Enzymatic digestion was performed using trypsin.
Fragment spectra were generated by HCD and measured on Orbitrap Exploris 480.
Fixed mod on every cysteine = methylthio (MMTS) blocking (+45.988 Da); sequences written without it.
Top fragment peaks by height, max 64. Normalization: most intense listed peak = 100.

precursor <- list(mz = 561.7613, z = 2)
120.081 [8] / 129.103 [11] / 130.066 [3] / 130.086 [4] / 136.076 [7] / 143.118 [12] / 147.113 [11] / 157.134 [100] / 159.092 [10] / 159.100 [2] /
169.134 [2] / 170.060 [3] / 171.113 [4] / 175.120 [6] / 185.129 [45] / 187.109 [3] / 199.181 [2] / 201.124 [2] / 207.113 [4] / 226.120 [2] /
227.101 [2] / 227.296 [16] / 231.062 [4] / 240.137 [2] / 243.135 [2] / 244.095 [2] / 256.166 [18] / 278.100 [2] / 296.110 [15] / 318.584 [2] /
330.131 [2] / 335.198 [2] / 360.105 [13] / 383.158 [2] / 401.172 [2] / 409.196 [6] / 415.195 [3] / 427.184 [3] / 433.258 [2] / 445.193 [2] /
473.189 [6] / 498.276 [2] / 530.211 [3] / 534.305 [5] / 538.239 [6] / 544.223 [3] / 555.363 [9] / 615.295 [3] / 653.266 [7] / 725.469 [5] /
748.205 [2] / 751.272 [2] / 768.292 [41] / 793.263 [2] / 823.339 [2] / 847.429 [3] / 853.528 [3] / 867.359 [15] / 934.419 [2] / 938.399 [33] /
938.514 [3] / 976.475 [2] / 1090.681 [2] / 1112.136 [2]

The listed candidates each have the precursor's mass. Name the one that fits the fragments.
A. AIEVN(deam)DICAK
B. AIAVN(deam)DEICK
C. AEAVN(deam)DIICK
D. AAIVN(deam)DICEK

It's B: AIAVN(deam)DEICK. The b and y ions that match come to 3 for A, 10 for B, 3 for C and 6 for D.

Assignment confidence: very strong, 99%
Fragment matches: a2 157.134; b2 185.129; y6 768.292; y8 938.399; b3 256.166; y7 867.359; y2 296.110; N(deam)DE internal 360.105; AV-CO internal 143.118; y1-H2O 129.103; y1 147.113; y5 653.266; N(deam)DEI internal 473.189; y4 538.239; y3 409.196; N(deam)D internal 231.062; AV internal 171.113; y1-NH3 130.086; VN(deam)D internal 330.131; y2-H2O 278.100; y6-NH3 751.272; EI internal 243.135